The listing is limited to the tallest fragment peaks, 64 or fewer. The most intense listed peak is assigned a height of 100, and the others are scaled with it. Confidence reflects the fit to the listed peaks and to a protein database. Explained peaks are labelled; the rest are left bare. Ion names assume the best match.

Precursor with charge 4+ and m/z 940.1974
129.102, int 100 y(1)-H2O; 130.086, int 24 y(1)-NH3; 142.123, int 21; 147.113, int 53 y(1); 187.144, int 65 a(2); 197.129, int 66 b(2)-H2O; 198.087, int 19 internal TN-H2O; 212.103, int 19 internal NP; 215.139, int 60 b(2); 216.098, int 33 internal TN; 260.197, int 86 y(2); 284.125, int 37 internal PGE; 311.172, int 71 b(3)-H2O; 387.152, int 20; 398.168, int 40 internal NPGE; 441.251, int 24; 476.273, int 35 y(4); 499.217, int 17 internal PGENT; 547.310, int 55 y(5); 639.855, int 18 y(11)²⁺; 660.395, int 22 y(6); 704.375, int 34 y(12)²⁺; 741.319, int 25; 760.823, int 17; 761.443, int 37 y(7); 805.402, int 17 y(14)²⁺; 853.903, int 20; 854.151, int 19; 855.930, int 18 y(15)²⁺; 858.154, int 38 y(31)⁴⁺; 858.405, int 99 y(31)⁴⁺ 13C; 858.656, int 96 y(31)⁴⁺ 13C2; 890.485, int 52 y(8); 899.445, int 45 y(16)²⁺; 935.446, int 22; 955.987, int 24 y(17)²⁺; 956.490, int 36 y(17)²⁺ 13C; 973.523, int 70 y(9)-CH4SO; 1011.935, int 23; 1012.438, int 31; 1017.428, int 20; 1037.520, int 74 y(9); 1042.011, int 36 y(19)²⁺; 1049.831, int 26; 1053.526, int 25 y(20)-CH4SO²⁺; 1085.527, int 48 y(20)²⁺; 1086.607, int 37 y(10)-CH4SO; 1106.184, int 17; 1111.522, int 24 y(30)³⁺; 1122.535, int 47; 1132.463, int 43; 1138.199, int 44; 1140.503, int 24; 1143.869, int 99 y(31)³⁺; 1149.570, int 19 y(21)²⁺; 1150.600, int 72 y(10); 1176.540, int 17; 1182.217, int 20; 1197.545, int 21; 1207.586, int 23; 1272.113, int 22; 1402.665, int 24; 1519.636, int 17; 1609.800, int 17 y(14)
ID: ITNPGENTQNFEDKSGDLSTSDEKIM[+15.9949]ETIASELK (0.99)
Chemical formula: C156H253N41O64S | Theoretical neutral mass: 3756.7524 Da | Intensity explained: 76% | Backbone bonds with an ion: 21 of 33 | Measured neutral mass: 3756.760 Da

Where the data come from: The sample was obtained from Borreliella burgdorferi. Conditions of this sample: run type: fraction series; strain: B31-5A4; extract: total proteome, high pH reversed-phase fractionation; fraction: fraction 12.